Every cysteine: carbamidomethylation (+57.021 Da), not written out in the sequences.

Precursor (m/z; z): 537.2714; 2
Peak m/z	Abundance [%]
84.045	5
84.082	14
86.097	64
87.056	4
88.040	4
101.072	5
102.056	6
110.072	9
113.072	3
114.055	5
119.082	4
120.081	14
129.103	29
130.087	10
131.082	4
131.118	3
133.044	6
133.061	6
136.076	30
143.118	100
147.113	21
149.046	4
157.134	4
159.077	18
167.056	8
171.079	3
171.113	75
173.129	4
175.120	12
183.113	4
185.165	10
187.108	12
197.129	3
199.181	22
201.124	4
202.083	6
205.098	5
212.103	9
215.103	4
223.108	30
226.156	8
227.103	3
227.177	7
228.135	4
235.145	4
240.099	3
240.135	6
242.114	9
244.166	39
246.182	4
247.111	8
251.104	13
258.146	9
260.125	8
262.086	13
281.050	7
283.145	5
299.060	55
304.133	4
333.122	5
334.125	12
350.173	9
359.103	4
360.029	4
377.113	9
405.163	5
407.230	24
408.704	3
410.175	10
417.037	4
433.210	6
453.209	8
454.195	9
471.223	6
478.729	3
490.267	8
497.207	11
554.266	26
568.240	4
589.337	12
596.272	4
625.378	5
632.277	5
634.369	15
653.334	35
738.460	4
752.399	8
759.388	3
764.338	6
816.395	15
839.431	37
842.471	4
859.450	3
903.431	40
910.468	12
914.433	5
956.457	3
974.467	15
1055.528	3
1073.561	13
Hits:
#1 VASYVM[Oxidation]YPK, 0.99
Elemental formula: C50H76N10O14S
Error: +1.8 ppm
Protein: Pyruvate carboxylase (SMACR_05967, A0A8S8ZUM7)
Protein positions: 976-984
Neutral mass: 1072.528 Da
Termini: one end was not made by the enzyme
Order taken from the database: none
Marked peaks: imm(K-NH3) 84.082, y1-H2O 129.103, y1-NH3 130.087, imm(Y) 136.076, a2 143.118, y1 147.113, b2 171.113, y2-H2O 226.156, b3-H2O 240.135, y2 244.166, b3 258.146, internal SYV 350.173, y3 407.230, y6^2+ 408.704, internal YVM[Oxidation] 410.175, y8-H2O^2+ 478.729, y4-CH4SO 490.267, internal SYVM[Oxidation] 497.207, y4 554.266, y5-CH4SO 589.337, y5 653.334, y6-CH4SO 752.399, y6 816.395, y7-CH4SO 839.431, y7 903.431, y8-CH4SO 910.468, y8-H2O 956.457, y8 974.467

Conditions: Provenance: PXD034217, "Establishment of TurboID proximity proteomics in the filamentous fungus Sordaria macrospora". The sample originates from Sordaria macrospora. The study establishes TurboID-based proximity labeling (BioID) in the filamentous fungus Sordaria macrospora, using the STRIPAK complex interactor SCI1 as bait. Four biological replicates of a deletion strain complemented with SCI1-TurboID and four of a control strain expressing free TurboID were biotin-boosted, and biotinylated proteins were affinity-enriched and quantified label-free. Mycelium ground in liquid nitrogen, lysed, SDS-denatured; biotinylated proteins enriched on Strep-Tactin Sepharose, short SDS-PAGE, in-gel trypsin digest, C18 StageTips; nanoLC C18 50 cm, Q Exactive HF, HCD, label-free quantification (MaxQuant). Sample details: material: mycelium; medium: Sordaria Westergaard's medium with 50 nM biotin and 40 mg/L arginine; time: 4 days growth; treatment: biotin boost 10 µM, 30 min; extract: biotin affinity purification (Strep-Tactin). Proteins were cut into peptides with trypsin. MS/MS acquired on Q Exactive HF. Charge deconvolution was applied to those fragments whose charge was readable.